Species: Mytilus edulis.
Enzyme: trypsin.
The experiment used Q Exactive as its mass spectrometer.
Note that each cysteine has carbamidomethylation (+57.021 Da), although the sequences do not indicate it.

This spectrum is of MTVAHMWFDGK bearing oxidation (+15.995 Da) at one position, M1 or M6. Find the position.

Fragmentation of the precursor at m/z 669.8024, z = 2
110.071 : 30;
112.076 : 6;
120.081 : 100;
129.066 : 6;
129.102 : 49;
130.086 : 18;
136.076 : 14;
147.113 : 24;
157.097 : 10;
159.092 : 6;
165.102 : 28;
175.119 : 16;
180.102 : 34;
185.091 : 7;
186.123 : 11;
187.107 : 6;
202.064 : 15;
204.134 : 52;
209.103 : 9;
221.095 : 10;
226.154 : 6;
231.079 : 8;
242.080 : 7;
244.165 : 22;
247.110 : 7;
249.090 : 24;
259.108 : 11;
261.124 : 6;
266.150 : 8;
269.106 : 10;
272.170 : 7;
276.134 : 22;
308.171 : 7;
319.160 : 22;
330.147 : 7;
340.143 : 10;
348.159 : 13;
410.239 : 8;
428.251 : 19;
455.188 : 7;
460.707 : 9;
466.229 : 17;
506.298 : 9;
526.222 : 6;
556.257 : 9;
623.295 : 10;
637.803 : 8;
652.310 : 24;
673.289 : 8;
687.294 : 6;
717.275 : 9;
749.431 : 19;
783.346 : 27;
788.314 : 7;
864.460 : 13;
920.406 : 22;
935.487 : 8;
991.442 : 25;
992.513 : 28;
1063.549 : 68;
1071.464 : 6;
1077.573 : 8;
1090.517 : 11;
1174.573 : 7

Site = M1; peptide = M[Oxidation]TVAHMWFDGK. Judged by b2 at 249.090, y6 at 783.346 and y8 at 991.442, the fit is to M1 and not to M6.

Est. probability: 99%
Explained peaks:
110.071 imm H
120.081 imm F
129.102 y1-H2O
130.086 y1-NH3
147.113 y1
159.092 imm W
185.091 b2-CH4SO
186.123 y2-H2O
187.107 y2-NH3
204.134 y2
209.103 internal AH
221.095 a2
231.079 b2-H2O
249.090 b2
269.106 internal HM
308.171 internal VAH
319.160 y3
330.147 b3-H2O
340.143 internal AHM
348.159 b3
455.188 internal HMW
460.707 y7++
466.229 y4
526.222 internal AHMW
556.257 b5
623.295 b6-CH4SO
637.803 prec-CH4SO++
652.310 y5
687.294 b6
783.346 y6
920.406 y7
991.442 y8
1071.464 b9-CH4SO
1090.517 y9
Likely also present: FQAGADYNVVVR (2+, m/z 669.84): y1 175.119, b2 276.134, y6 749.431, y7 864.460, y8 935.487, y9 992.513, y10 1063.549